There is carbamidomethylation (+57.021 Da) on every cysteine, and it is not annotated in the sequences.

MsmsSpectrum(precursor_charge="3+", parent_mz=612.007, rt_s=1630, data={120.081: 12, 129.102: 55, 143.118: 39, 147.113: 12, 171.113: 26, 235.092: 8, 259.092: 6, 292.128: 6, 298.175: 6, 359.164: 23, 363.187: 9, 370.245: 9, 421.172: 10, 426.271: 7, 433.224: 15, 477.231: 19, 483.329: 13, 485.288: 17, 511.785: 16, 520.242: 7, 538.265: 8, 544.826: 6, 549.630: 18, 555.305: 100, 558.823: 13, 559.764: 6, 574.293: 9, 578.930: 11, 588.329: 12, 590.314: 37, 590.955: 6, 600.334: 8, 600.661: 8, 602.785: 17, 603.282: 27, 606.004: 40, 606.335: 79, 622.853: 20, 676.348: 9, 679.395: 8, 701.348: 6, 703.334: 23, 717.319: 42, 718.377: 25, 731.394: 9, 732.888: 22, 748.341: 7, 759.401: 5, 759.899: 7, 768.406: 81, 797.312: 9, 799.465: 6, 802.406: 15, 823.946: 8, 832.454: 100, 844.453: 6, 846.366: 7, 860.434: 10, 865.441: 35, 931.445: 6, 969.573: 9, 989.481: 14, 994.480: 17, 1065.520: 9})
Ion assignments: 147.113 [y1]; 363.187 [y3]; 477.231 [y4]; 590.314 [y5]; 718.377 [y6]; 865.441 [y7]; 433.224 [y7++]; 994.480 [y8]; 1065.520 [y9]; 676.348 [y12++]; 732.888 [y13++]; 768.406 [y14++]; 832.454 [y15++]; 555.305 [y15+++]; 588.329 [y16+++]; 171.113 [b2]; 370.245 [b4]; 483.329 [b5]; 969.573 [b10]; 485.288 [b10++]; 558.823 [b11++]; 622.853 [b12++]; 679.395 [b13++]; 844.453 [b16++]; 129.102 [y1-H2O]; 701.348 [y6-NH3]; 759.401 [y14-H2O++]; 759.899 [y14-NH3++]; 823.946 [y15-NH3++]; 143.118 [a2]; 606.004 [precursor-H2O+++]; 606.335 [precursor-NH3+++]; 120.081 [F immonium]
Candidate: AVKALKASAEFQLNSEK (0.99)
Elemental formula: C81H136N22O26 | Monoisotopic mass: 1832.9996 Da | Share of listed intensity explained: 71% | Precursor neutral mass: 1832.999 Da

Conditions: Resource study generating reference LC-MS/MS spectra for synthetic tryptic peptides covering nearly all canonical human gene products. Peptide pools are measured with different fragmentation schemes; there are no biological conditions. Sample details: run type: standard. Peptide fragmentation: HCD. The sample consists of synthetic peptides.